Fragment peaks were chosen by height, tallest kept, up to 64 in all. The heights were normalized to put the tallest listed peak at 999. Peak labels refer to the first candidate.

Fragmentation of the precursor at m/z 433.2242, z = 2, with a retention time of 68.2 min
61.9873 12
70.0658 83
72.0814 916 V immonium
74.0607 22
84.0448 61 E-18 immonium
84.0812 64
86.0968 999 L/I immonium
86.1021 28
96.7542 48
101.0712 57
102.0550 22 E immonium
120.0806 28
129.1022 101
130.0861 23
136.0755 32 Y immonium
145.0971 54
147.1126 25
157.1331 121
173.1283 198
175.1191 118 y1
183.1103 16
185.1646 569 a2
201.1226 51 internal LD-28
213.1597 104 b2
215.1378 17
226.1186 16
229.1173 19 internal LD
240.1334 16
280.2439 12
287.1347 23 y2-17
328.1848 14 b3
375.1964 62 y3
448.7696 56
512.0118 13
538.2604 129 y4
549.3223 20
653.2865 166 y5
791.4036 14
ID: VLDYAER
Match confidence: 0.90
Mods: none
Formula: C38H60N10O13
Calculated monoisotopic mass: 864.4341 Da
Backbone bonds with an ion: 4 of 6
Observed mass: 864.434 Da
Stretches of unproven order: V1-L2, A5-E6

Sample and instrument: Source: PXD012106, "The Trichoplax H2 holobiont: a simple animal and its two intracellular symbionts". The sample is from Trichoplax sp. H2. The sample: material: whole animals. The protease used was trypsin. Acquisition: HCD on Q Exactive.